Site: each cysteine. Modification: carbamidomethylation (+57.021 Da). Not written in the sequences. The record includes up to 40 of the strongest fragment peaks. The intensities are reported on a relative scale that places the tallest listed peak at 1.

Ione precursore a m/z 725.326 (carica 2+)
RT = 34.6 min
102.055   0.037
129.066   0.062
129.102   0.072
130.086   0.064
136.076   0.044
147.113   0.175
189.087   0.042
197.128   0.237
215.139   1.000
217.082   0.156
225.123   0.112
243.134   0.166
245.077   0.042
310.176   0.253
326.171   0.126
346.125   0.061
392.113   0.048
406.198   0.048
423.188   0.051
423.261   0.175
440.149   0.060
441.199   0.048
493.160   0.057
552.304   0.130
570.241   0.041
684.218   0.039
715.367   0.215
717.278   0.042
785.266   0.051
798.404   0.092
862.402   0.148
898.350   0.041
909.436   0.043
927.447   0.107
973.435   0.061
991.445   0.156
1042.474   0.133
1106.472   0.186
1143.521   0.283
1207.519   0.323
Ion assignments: 147.113 is y1, 310.176 is y2, 423.261 is y3, 552.304 is y4, 715.367 is y5, 862.402 is y6, 991.445 is y7, 1106.472 is y8, 1207.519 is y9, 243.134 is b2, 898.350 is b7, 129.102 is y1-H2O, 130.086 is y1-NH3, 798.404 is y6-CH4SO, 423.188 is y6-NH3 2+, 927.447 is y7-CH4SO, 973.435 is y7-H2O, 1042.474 is y8-CH4SO, 1143.521 is y9-CH4SO, 225.123 is b2-H2O, 326.171 is b3-H2O, 441.199 is b4-H2O, 570.241 is b5-H2O, 717.278 is b6-H2O, 102.055 is a1, 215.139 is a2, 189.087 is TD-CO internal, 217.082 is TD internal, 245.077 is DE internal, 346.125 is TDE internal, 392.113 is DEM[+15.9949] internal, 406.198 is YEL internal, 440.149 is EM[+15.9949]Y internal, 493.160 is TDEM[+15.9949] internal, 136.076 is immonium Y
Possible identities: {"EITDEM[+15.9949]YELYK": 0.99}
Elemental formula: C64H96N12O24S
Share of listed intensity explained: 92%
Bond coverage: 9 of 10
Protein: Adenine phosphoribosyltransferase (apt, A0A0S3UK52)
Location: 38-48
Observed mass: 1448.637 Da

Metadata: Taxon: Prevotella intermedia ATCC 25611 = DSM 20706. Cleaved with trypsin. Which instrument and fragmentation? Orbitrap Fusion Lumos and HCD.